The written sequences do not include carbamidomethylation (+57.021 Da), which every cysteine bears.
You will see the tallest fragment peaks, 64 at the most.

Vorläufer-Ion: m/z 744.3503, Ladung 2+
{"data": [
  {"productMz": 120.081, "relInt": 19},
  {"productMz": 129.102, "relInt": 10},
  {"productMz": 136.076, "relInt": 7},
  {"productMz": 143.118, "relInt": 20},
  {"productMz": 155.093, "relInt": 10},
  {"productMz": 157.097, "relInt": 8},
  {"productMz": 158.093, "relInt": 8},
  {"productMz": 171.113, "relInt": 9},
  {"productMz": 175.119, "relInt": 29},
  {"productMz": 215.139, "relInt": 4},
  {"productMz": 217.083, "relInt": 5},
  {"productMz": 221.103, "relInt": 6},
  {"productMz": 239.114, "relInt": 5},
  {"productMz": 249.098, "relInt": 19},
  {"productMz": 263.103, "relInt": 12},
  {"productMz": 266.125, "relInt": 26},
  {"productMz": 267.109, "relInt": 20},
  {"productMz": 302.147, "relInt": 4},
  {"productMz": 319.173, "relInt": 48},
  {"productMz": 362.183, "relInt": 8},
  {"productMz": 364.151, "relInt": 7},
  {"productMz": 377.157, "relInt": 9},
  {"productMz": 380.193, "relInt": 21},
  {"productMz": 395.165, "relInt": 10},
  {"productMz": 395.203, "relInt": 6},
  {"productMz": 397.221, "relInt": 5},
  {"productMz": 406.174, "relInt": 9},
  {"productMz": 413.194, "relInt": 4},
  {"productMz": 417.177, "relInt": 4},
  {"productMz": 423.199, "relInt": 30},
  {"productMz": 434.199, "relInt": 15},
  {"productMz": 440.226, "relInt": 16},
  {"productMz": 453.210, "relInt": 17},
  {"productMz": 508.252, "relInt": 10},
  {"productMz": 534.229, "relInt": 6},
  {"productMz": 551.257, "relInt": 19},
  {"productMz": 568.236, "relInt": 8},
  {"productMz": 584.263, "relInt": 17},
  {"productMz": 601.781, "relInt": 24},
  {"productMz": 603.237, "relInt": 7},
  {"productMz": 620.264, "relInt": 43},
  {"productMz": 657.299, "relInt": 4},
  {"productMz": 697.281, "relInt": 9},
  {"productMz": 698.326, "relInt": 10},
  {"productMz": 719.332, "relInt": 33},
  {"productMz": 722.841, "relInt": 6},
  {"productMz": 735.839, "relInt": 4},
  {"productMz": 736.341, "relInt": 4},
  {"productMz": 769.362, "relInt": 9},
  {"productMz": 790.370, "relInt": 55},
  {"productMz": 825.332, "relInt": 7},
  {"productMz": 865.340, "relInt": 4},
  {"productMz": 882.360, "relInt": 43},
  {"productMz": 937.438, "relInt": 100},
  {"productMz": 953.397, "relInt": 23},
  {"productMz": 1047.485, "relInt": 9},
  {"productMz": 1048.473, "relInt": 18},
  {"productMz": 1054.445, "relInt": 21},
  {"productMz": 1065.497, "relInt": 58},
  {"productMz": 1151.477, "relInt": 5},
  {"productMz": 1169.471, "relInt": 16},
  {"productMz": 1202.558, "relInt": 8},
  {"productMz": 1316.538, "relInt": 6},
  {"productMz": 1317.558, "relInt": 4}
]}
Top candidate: [+43.0058]-LEHQFAVGEDSGR 0.99
Elemental formula: C62H94N20O23 | Calculated monoisotopic mass: 1486.6801 Da | Precursor error: +4.0 ppm | Share of listed intensity explained: 67% | From protein: Lysosomal alpha-mannosidase (MAN2B1, O00754) | Taxon: Homo sapiens | Precursor neutral mass: 1486.686 Da | Residues whose order the peaks leave open: G8-E9, S11-G12
Assignments:
* 175.119 = y1
* 319.173 = y3
* 434.199 = y4
* 620.264 = y6
* 719.332 = y7
* 790.370 = y8
* 937.438 = y9
* 1065.497 = y10
* 1202.558 = y11
* 601.781 = y11^2+
* 157.097 = b1
* 423.199 = b3
* 551.257 = b4
* 698.326 = b5
* 769.362 = b6
* 657.299 = b12^2+
* 158.093 = y1-NH3
* 302.147 = y3-NH3
* 417.177 = y4-NH3
* 603.237 = y6-NH3
* 1047.485 = y10-H2O
* 1048.473 = y10-NH3
* 534.229 = b4-NH3
* 129.102 = a1
* 395.203 = a3
* 735.839 = precursor-NH3^2+
* 239.114 = EH-CO internal
* 249.098 = EH-H2O internal
* 266.125 = HQ internal
* 267.109 = EH internal
* 377.157 = EHQ-H2O internal
* 395.165 = EHQ internal
* 413.194 = HQF internal
* 120.081 = immonium F
* 736.341 = precursor-NH3^2+ iso1
Another precursor seems to contribute: GLFDTAGQEDYDR/2 at m/z 743.83, with b2 171.113, y3 453.210, y4 568.236, y5 697.281, y6 825.332, y7 882.360, y8 953.397, y9 1054.445, y10 1169.471, y11 1316.538

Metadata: Species: Homo sapiens. Conditions of this sample: clinical group: histologically normal; time: adult; material: monocytes; extract: basic reversed-phase peptide fractionation; method: basic reversed-phase fractionation, LTQ Orbitrap Elite; fraction: 21. Digested with trypsin. How were the ions fragmented? By HCD.